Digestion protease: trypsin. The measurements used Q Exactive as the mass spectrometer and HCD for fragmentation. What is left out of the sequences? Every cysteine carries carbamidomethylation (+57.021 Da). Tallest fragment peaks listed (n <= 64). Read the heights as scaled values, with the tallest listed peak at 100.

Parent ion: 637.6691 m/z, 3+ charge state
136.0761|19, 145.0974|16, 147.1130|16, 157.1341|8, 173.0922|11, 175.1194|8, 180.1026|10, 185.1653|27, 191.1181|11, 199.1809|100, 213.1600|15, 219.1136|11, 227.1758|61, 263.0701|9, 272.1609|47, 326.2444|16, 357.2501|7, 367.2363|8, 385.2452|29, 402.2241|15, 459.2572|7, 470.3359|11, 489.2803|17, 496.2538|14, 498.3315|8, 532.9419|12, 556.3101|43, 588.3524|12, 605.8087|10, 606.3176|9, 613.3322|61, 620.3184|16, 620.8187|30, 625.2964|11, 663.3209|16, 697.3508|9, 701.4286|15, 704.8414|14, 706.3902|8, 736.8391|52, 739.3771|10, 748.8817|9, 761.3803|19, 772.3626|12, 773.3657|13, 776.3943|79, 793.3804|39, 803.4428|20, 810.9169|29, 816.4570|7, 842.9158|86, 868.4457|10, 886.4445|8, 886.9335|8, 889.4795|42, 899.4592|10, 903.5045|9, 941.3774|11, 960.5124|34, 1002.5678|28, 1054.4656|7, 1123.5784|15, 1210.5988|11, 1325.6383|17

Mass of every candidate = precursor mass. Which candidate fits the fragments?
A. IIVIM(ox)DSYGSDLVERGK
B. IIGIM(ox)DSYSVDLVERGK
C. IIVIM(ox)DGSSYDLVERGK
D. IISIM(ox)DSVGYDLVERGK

The answer is A.

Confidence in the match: 99%
Ions assigned:
  136.0761 immonium Y
  147.1130 y1
  185.1653 IV-CO internal
  199.1809 a2
  213.1600 IV internal
  227.1758 b2
  263.0701 M(ox)D internal
  326.2444 b3
  489.2803 y4
  588.3524 y5
  605.8087 y11++
  663.3209 y12++
  701.4286 y6
  704.8414 y13-CH4SO++
  736.8391 y13++
  761.3803 y14-CH4SO++
  793.3804 y14++
  810.9169 y15-CH4SO++
  816.4570 y7
  842.9158 y15++
  899.4592 y16++
  960.5124 y9
  1123.5784 y10
  1210.5988 y11
  1325.6383 y12
Probably mixed in: TGILLYGPPGTGK, charge 2, m/z 637.36; its peaks: b3 272.1609, b4 385.2452, y5 459.2572, b5 498.3315, y6 556.3101, y7 613.3322, y8 776.3943, y9 889.4795, y10 1002.5678